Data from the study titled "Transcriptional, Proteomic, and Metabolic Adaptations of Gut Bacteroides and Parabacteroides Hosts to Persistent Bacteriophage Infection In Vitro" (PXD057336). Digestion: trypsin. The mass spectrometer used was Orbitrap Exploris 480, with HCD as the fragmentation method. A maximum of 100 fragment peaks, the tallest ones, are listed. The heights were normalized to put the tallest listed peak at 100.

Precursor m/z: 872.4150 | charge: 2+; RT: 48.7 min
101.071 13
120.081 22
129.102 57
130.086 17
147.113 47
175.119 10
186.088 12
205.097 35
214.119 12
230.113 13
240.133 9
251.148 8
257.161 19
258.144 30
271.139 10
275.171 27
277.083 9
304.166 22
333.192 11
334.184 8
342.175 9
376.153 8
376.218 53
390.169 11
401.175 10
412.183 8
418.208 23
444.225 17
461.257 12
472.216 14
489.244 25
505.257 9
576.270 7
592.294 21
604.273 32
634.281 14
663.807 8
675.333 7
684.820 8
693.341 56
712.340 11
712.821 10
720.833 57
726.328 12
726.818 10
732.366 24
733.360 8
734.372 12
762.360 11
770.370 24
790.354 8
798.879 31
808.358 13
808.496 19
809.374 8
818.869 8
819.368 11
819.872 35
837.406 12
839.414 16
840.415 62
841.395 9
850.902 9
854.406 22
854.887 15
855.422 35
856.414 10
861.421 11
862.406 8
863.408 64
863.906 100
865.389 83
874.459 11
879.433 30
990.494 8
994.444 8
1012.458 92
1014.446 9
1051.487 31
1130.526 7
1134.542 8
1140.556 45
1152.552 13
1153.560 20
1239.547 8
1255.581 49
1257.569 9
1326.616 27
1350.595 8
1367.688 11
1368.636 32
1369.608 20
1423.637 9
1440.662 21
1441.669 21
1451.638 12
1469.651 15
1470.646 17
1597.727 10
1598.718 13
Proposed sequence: FGVNADKFGDTSETQK - secure
Modifications: none; Monoisotopic mass: 1742.8111 Da; Error: +2.5 ppm; Bonds covered: 14 of 15; Residues the ladder does not order: G9-D10
Fragment assignments: precursor-NH3^2 863.906; y9 1012.458; y8 865.389; precursor-H2O^2 863.408; y1-H2O 129.102; y13^2 720.833; y6 693.341; y3 376.218; y11 1255.581; y1 147.113; y10 1140.556; b2 205.097; b6 604.273; b10 1051.487; y15^2 798.879; y2-NH3 258.144; b8 879.433; y12 1326.616; y2 275.171; b5 489.244; y14^2 770.370; b7 732.366; b4 418.208; b3 304.166; imm(F) 120.081; y13 13C 1441.669; y5 592.294; y13 1440.662; y2-H2O 257.161; y1-NH3 130.086; b14 13C 1470.646; b14 1469.651; b5-NH3 472.216; imm(Q) 101.071; internal-TQ 230.113; b15 13C 1598.718; b14-H2O^2 726.328; internal-VN 214.119; internal-NA 186.088; b14-H2O 1451.638; b8-H2O 861.421; internal-KFG 333.192; b14-NH3^2 726.818; internal-GVN 271.139; b15 1597.727; internal-GVNA 342.175; y13-NH3 1423.637; y4 505.257; y12^2 663.807; y7-H2O 790.354; y9-H2O 994.444; b13-H2O 1350.595; b8-NH3 862.406; y6-H2O 675.333